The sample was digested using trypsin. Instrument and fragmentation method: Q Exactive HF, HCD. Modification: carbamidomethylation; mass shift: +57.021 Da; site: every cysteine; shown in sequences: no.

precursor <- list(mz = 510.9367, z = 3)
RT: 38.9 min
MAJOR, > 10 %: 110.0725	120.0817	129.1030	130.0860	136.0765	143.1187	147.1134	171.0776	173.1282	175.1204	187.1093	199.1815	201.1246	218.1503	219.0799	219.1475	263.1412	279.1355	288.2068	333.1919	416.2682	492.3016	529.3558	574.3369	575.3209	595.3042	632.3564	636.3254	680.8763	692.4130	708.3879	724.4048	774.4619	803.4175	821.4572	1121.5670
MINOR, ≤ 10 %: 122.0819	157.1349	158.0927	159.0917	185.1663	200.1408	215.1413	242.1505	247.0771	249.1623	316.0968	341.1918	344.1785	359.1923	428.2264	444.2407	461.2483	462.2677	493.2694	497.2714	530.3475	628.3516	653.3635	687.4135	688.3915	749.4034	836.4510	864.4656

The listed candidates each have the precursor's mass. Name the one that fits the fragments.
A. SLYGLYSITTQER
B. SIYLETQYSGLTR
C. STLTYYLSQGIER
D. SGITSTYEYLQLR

Candidate D, SGITSTYEYLQLR.

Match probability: 98%
Marked peaks:
immonium Y	136.0765
y1-NH3+	158.0927
y1+	175.1204
y2+	288.2068
b4+	359.1923
y3+	416.2682
y4+	529.3558
y5+	692.4130
y6+	821.4572